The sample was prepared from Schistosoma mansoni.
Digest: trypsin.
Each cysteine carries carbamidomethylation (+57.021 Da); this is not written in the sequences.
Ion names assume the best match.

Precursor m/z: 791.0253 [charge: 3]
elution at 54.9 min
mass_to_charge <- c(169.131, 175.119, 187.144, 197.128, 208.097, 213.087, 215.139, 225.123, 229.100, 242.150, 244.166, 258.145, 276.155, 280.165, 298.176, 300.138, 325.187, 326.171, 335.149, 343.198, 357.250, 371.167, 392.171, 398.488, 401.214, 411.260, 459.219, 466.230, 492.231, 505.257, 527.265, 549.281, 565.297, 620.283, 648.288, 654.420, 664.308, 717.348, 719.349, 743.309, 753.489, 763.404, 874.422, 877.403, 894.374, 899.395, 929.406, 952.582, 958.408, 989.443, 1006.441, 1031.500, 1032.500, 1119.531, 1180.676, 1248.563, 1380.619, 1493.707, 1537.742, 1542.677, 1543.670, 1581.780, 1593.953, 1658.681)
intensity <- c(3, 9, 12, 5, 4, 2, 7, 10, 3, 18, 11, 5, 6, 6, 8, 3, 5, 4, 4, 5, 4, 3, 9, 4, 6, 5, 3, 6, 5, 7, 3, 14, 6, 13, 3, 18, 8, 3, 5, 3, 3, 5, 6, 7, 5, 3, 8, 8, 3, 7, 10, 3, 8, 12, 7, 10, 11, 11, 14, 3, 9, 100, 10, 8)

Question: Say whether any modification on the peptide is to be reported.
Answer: No modification to report.

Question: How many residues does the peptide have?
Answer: It has 19 residues.

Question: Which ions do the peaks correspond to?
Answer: 276.16 y_2 +EK; 492.23 y_4 +SE; 877.40 y_7 +NRD; 1006.44 y_8 +E; 1119.53 y_9 +L; 1248.56 y_10 +E; 1542.68 y_12 +YM; 958.41 y_15^2+ +EED; 242.15 b_2 +LQ; 343.20 b_3 +T; 258.15 y_2-18; 225.12 b_2-17; 325.19 b_3-18; 326.17 b_3-17

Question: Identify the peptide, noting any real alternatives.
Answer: {"LQTLEEDYMELENRDSEEK": "99%"}
Probably co-isolated: QSVENTSTQTDPMAQVPTVLPK/3 at m/z 791.07, with 244.17 y_2; 357.25 y_3; 654.42 y_6; 753.49 y_7; 952.58 y_9; 1180.68 y_11